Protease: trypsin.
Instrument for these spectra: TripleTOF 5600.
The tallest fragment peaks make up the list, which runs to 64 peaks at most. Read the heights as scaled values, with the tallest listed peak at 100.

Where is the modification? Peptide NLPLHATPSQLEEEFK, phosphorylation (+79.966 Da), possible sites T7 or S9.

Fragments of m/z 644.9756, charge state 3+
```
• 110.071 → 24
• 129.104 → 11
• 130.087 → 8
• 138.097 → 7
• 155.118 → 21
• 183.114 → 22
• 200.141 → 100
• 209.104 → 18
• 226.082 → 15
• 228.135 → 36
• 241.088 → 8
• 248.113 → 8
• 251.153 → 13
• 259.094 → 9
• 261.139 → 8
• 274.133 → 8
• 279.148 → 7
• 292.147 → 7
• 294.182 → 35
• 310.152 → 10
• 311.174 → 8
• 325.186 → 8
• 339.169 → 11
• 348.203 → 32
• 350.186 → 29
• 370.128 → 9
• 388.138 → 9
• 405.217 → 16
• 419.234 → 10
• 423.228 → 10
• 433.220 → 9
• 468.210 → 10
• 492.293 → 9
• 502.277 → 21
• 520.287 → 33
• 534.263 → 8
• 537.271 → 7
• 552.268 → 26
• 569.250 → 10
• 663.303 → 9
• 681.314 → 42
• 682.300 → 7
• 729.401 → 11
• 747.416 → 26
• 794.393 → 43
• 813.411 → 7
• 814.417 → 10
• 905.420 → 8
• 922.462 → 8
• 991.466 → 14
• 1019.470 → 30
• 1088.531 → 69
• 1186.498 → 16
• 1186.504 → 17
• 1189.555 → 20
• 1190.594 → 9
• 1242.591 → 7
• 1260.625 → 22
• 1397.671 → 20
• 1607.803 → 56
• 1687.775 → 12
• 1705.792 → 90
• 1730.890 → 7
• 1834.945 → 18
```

There is a fit between b7 at 747.416 and y9 at 1186.504 and S9, and none between b7 at 747.416 and y9 at 1186.504 and T7. The answer is S9, corresponding to NLPLHATPS[+79.9663]QLEEEFK.

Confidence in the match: 99%
Marked peaks: immonium H = 110.071 | y1-H2O = 129.104 | y1-NH3 = 130.087 | a2 = 200.141 | internal-HA = 209.104 | b2 = 228.135 | internal-LH = 251.153 | internal-EE = 259.094 | y2 = 294.182 | internal-HAT = 310.152 | b3 = 325.186 | internal-PLH = 348.203 | internal-EEE-H2O = 370.128 | internal-EEE = 388.138 | y3-H2O = 405.217 | y3 = 423.228 | internal-PLHAT = 520.287 | y4-H2O = 534.263 | y4 = 552.268 | y5-H2O = 663.303 | y5 = 681.314 | b7-H2O = 729.401 | b7 = 747.416 | y6 = 794.393 | y7-NH3 = 905.420 | y7 = 922.462 | y8-H3PO4 = 991.466 | y9-H3PO4 = 1088.531 | y9 = 1186.504 | y11-H3PO4 = 1260.625 | y12-H3PO4 = 1397.671 | y14-H3PO4 = 1607.803 | y14-H2O = 1687.775 | y14 = 1705.792